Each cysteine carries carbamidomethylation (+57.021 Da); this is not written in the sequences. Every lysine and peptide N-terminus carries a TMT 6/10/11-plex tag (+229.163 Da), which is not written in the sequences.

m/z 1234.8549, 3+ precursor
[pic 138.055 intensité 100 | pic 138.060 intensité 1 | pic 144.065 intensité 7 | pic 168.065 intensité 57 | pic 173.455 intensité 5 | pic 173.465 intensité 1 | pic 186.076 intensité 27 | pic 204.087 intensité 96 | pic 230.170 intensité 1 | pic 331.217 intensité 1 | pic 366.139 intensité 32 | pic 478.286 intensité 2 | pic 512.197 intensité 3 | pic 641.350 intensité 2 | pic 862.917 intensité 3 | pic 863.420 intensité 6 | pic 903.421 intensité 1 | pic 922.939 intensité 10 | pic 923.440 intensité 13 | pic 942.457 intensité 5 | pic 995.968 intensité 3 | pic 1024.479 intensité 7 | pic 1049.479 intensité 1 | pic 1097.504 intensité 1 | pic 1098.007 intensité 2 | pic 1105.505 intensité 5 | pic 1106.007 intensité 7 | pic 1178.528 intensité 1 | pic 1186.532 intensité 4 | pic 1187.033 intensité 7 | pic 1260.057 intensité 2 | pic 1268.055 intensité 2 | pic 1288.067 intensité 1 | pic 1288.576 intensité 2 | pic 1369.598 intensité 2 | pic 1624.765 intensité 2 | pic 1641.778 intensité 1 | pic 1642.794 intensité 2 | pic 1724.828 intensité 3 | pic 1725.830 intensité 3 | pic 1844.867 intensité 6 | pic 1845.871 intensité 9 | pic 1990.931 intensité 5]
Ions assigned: 331.22 b1 | 478.29 b2 | 641.35 b3 | 942.46 b5 | 138.06 HexNAc fragment oxonium | 144.07 HexNAc fragment oxonium | 168.07 HexNAc-2H2O oxonium | 186.08 HexNAc-H2O oxonium | 204.09 HexNAc oxonium | 366.14 HexHexNAc oxonium | 512.20 HexHexNAcFuc oxonium | 922.94 Y1^2 | 995.97 Y1+Fuc^2 | 1024.48 Y2^2 | 1097.50 Y2+Fuc^2 | 1105.51 Y3^2 | 1186.53 Y4^2 | 1641.78 Y0 | 1844.87 Y1 | 1990.93 Y1+Fuc | 230.17 intact tag | 923.44 Y1^2 13C | 1098.01 Y2+Fuc^2 13C | 1106.01 Y3^2 13C | 1187.03 Y4^2 13C | 1642.79 Y0 13C | 1845.87 Y1 13C
Sequence: TFYWDFYTNR carrying about 2061 Da of N-glycan of unsettled composition
Confidence in the match: high, 90%
Alternative assignments: -
Neutral mass: 3701.543 Da

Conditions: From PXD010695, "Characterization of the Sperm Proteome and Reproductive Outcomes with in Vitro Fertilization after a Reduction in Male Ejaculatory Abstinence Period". Organism(s): Homo sapiens. Proteins were subjected to digestion with trypsin. Fragmentation: HCD; instrument: Orbitrap Fusion.